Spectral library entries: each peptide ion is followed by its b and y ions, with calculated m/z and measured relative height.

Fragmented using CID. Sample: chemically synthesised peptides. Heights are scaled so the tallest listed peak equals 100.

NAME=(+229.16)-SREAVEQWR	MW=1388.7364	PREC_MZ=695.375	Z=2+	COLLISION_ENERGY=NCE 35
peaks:
	Masse 317.202 Int. 6 b1
	Masse 337.195 Int. 4 b4++
	Masse 359.188 Int. 1 y5++
	Masse 361.198 Int. 6 y2
	Masse 386.729 Int. 3 b5++
	Masse 394.706 Int. 1 y6++
	Masse 451.251 Int. 18 b6++
	Masse 473.303 Int. 19 b2
	Masse 489.257 Int. 100 y3
	Masse 515.280 Int. 19 b7++
	Masse 537.278 Int. 8 y8++
	Masse 602.346 Int. 19 b3
	Masse 608.320 Int. 50 b8++
	Masse 618.299 Int. 29 y4
	Masse 673.383 Int. 76 b4
	Masse 717.368 Int. 4 y5
	Masse 772.451 Int. 13 b5
	Masse 788.405 Int. 38 y6
	Masse 901.494 Int. 100 b6
	Masse 917.448 Int. 24 y7
	Masse 1029.553 Int. 19 b7
	Masse 1073.549 Int. 4 y8
	Masse 1215.632 Int. 54 b8

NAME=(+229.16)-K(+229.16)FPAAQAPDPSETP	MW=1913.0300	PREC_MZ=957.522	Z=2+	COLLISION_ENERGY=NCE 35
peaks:
	Masse 530.246 Int. 9 y5
	Masse 586.863 Int. 14 b7++
	Masse 587.428 Int. 7 b1
	Masse 692.903 Int. 100 b9++
	Masse 734.497 Int. 8 b2
	Masse 741.429 Int. 1 b10++
	Masse 742.325 Int. 8 y7
	Masse 784.945 Int. 6 b11++
	Masse 813.362 Int. 6 y8
	Masse 849.467 Int. 38 b12++
	Masse 899.991 Int. 60 b13++
	Masse 902.586 Int. 7 b4
	Masse 973.624 Int. 6 b5
	Masse 1101.682 Int. 16 b6
	Masse 1172.719 Int. 42 b7
	Masse 1180.548 Int. 3 y12
	Masse 1327.616 Int. 2 y13
	Masse 1384.799 Int. 31 b9

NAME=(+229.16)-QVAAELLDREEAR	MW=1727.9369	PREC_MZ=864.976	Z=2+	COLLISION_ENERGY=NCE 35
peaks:
	Masse 358.229 Int. 10 b1
	Masse 457.297 Int. 10 b2
	Masse 504.241 Int. 20 y4
	Masse 528.334 Int. 10 b3
	Masse 660.342 Int. 50 y5
	Masse 728.414 Int. 20 b5
	Masse 742.401 Int. 20 b11++
	Masse 777.920 Int. 40 b12++
	Masse 841.498 Int. 20 b6
	Masse 1069.609 Int. 100 b8
	Masse 1354.753 Int. 10 b10
	Masse 1483.795 Int. 40 b11
	Masse 1554.833 Int. 50 b12

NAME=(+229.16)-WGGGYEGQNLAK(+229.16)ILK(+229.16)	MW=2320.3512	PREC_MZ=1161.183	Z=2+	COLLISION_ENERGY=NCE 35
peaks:
	Masse 376.276 Int. 31 y1
	Masse 416.250 Int. 16 b1
	Masse 473.271 Int. 9 b2
	Masse 489.360 Int. 36 y2
	Masse 530.292 Int. 9 b3
	Masse 587.314 Int. 15 b4
	Masse 602.444 Int. 34 y3
	Masse 629.437 Int. 1 y7++
	Masse 693.466 Int. 2 y8++
	Masse 721.977 Int. 48 y9++
	Masse 750.377 Int. 27 b5
	Masse 786.498 Int. 13 y10++
	Masse 860.465 Int. 100 b12++
	Masse 868.030 Int. 6 y11++
	Masse 879.420 Int. 76 b6
	Masse 896.540 Int. 8 y12++
	Masse 917.007 Int. 52 b13++
	Masse 925.051 Int. 13 y13++
	Masse 936.441 Int. 11 b7
	Masse 953.562 Int. 66 y14++
	Masse 959.702 Int. 58 y4
	Masse 973.549 Int. 89 b14++
	Masse 1030.739 Int. 48 y5
	Masse 1064.500 Int. 27 b8
	Masse 1143.823 Int. 46 y6
	Masse 1178.543 Int. 31 b9
	Masse 1257.866 Int. 34 y7
	Masse 1291.627 Int. 33 b10
	Masse 1362.664 Int. 39 b11
	Masse 1385.924 Int. 9 y8
	Masse 1442.946 Int. 91 y9
	Masse 1571.989 Int. 22 y10
	Masse 1719.922 Int. 43 b12
	Masse 1735.052 Int. 8 y11
	Masse 1792.073 Int. 14 y12
	Masse 1833.006 Int. 32 b13
	Masse 1849.095 Int. 12 y13
	Masse 1906.116 Int. 35 y14
	Masse 1946.090 Int. 40 b14

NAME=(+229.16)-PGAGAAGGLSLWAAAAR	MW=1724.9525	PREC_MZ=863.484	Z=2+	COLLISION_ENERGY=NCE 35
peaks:
	Masse 317.193 Int. 4 y3
	Masse 327.223 Int. 3 b1
	Masse 384.244 Int. 38 b2
	Masse 388.230 Int. 7 y4
	Masse 423.235 Int. 1 y8++
	Masse 455.282 Int. 51 b3
	Masse 459.267 Int. 11 y5
	Masse 479.777 Int. 3 y9++
	Masse 512.303 Int. 52 b4
	Masse 572.317 Int. 3 y12++
	Masse 583.340 Int. 79 b5
	Masse 636.346 Int. 5 y14++
	Masse 645.347 Int. 23 y6
	Masse 654.377 Int. 63 b6
	Masse 700.376 Int. 2 y16++
	Masse 711.399 Int. 34 b7
	Masse 758.431 Int. 19 y7
	Masse 768.420 Int. 51 b8
	Masse 845.463 Int. 57 y8
	Masse 881.504 Int. 40 b9
	Masse 958.547 Int. 16 y9
	Masse 968.536 Int. 33 b10
	Masse 1015.568 Int. 30 y10
	Masse 1072.590 Int. 94 y11
	Masse 1081.620 Int. 67 b11
	Masse 1143.627 Int. 87 y12
	Masse 1214.664 Int. 39 y13
	Masse 1267.700 Int. 23 b12
	Masse 1271.686 Int. 100 y14
	Masse 1338.737 Int. 24 b13
	Masse 1342.723 Int. 27 y15
	Masse 1399.744 Int. 29 y16
	Masse 1409.774 Int. 16 b14
	Masse 1480.811 Int. 16 b15
	Masse 1551.848 Int. 27 b16

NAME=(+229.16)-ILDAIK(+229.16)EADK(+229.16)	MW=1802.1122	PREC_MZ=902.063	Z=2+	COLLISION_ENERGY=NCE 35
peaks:
	Masse 343.254 Int. 18 b1
	Masse 376.276 Int. 93 y1
	Masse 456.338 Int. 13 b2
	Masse 491.303 Int. 9 y2
	Masse 524.824 Int. 7 y5++
	Masse 556.876 Int. 4 b6++
	Masse 562.340 Int. 19 y3
	Masse 571.365 Int. 84 b3
	Masse 581.366 Int. 4 y6++
	Masse 616.884 Int. 100 y7++
	Masse 621.397 Int. 9 b7++
	Masse 642.402 Int. 25 b4
	Masse 656.916 Int. 5 b8++
	Masse 674.398 Int. 9 y8++
	Masse 691.382 Int. 18 y4
	Masse 714.429 Int. 78 b9++
	Masse 730.940 Int. 20 y9++
	Masse 755.486 Int. 19 b5
	Masse 1048.640 Int. 29 y5
	Masse 1112.744 Int. 18 b6
	Masse 1161.724 Int. 11 y6
	Masse 1232.761 Int. 63 y7
	Masse 1241.787 Int. 23 b7
	Masse 1312.824 Int. 10 b8
	Masse 1347.788 Int. 16 y8
	Masse 1427.851 Int. 96 b9
	Masse 1460.872 Int. 17 y9

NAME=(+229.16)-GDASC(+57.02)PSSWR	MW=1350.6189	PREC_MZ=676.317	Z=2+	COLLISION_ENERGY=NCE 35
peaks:
	Masse 287.192 Int. 9 b1
	Masse 361.198 Int. 8 y2
	Masse 402.219 Int. 100 b2
	Masse 440.193 Int. 2 y7++
	Masse 448.230 Int. 7 y3
	Masse 473.256 Int. 13 b3
	Masse 475.711 Int. 6 y8++
	Masse 533.225 Int. 2 y9++
	Masse 535.262 Int. 4 y4
	Masse 560.288 Int. 32 b4
	Masse 632.315 Int. 50 y5
	Masse 720.318 Int. 48 b5
	Masse 792.346 Int. 12 y6
	Masse 817.371 Int. 21 b6
	Masse 879.378 Int. 14 y7
	Masse 904.403 Int. 19 b7
	Masse 950.415 Int. 81 y8
	Masse 991.435 Int. 20 b8
	Masse 1065.442 Int. 6 y9
	Masse 1177.515 Int. 15 b9

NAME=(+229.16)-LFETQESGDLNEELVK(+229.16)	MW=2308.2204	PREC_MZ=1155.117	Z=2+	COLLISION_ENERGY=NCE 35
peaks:
	Masse 343.254 Int. 12 b1
	Masse 376.276 Int. 36 y1
	Masse 475.344 Int. 17 y2
	Masse 490.323 Int. 17 b2
	Masse 588.428 Int. 26 y3
	Masse 619.365 Int. 46 b3
	Masse 717.471 Int. 23 y4
	Masse 720.413 Int. 22 b4
	Masse 731.385 Int. 1 y11++
	Masse 795.415 Int. 7 y12++
	Masse 845.938 Int. 3 y13++
	Masse 846.513 Int. 13 y5
	Masse 848.472 Int. 36 b5
	Masse 910.460 Int. 3 y14++
	Masse 960.556 Int. 23 y6
	Masse 977.514 Int. 56 b6
	Masse 983.994 Int. 2 y15++
	Masse 1064.546 Int. 30 b7
	Masse 1073.640 Int. 100 y7
	Masse 1121.568 Int. 7 b8
	Masse 1188.667 Int. 11 y8
	Masse 1236.595 Int. 95 b9
	Masse 1245.689 Int. 34 y9
	Masse 1332.721 Int. 54 y10
	Masse 1349.679 Int. 20 b10
	Masse 1461.763 Int. 26 y11
	Masse 1463.722 Int. 14 b11
	Masse 1589.822 Int. 6 y12
	Masse 1592.764 Int. 17 b12
	Masse 1690.870 Int. 28 y13
	Masse 1721.807 Int. 21 b13
	Masse 1819.912 Int. 11 y14
	Masse 1834.891 Int. 21 b14
	Masse 1933.959 Int. 29 b15
	Masse 1966.981 Int. 13 y15

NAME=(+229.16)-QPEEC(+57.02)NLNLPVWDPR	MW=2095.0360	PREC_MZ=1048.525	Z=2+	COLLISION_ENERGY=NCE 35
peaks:
	Masse 358.229 Int. 9 b1
	Masse 584.324 Int. 3 b3
	Masse 713.367 Int. 5 b4
	Masse 769.399 Int. 11 y6
	Masse 869.914 Int. 2 y14++
	Masse 873.397 Int. 3 b5
	Masse 882.483 Int. 3 y7
	Masse 987.440 Int. 3 b6
	Masse 996.526 Int. 13 y8
	Masse 1100.524 Int. 4 b7
	Masse 1109.610 Int. 1 y9
	Masse 1214.567 Int. 8 b8
	Masse 1223.653 Int. 1 y10
	Masse 1327.651 Int. 29 b9
	Masse 1383.684 Int. 4 y11
	Masse 1512.726 Int. 3 y12
	Masse 1523.773 Int. 4 b11
	Masse 1709.852 Int. 3 b12
	Masse 1738.822 Int. 16 y14
	Masse 1824.879 Int. 100 b13

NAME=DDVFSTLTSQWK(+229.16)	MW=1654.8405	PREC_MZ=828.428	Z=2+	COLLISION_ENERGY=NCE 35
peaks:
	Masse 330.130 Int. 7 b3
	Masse 376.276 Int. 75 y1
	Masse 477.198 Int. 5 b4
	Masse 496.292 Int. 2 y6++
	Masse 546.816 Int. 1 y7++
	Masse 562.355 Int. 100 y2
	Masse 564.230 Int. 6 b5
	Masse 590.332 Int. 5 y8++
	Masse 663.866 Int. 14 y9++
	Masse 665.278 Int. 6 b6
	Masse 690.414 Int. 35 y3
	Masse 713.401 Int. 4 y10++
	Masse 770.914 Int. 3 y11++
	Masse 777.446 Int. 65 y4
	Masse 778.362 Int. 44 b7
	Masse 878.493 Int. 70 y5
	Masse 879.409 Int. 41 b8
	Masse 966.441 Int. 8 b9
	Masse 991.577 Int. 19 y6
	Masse 1092.625 Int. 15 y7
	Masse 1094.500 Int. 21 b10
	Masse 1179.657 Int. 14 y8
	Masse 1280.579 Int. 31 b11
	Masse 1326.725 Int. 2 y9
	Masse 1425.794 Int. 3 y10

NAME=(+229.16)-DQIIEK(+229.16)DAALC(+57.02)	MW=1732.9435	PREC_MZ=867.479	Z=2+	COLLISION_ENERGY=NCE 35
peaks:
	Masse 292.133 Int. 1 y2
	Masse 345.197 Int. 11 b1
	Masse 473.256 Int. 10 b2
	Masse 574.813 Int. 2 y8++
	Masse 586.340 Int. 14 b3
	Masse 593.366 Int. 10 b6++
	Masse 650.879 Int. 99 b7++
	Masse 686.398 Int. 35 b8++
	Masse 695.384 Int. 1 y10++
	Masse 699.424 Int. 11 b4
	Masse 721.916 Int. 100 b9++
	Masse 778.458 Int. 88 b10++
	Masse 828.466 Int. 15 b5
	Masse 906.492 Int. 11 y6
	Masse 1035.534 Int. 8 y7
	Masse 1148.618 Int. 13 y8
	Masse 1185.724 Int. 2 b6
	Masse 1261.702 Int. 5 y9
	Masse 1300.751 Int. 2 b7
	Masse 1371.788 Int. 4 b8
	Masse 1389.761 Int. 7 y10
	Masse 1442.826 Int. 4 b9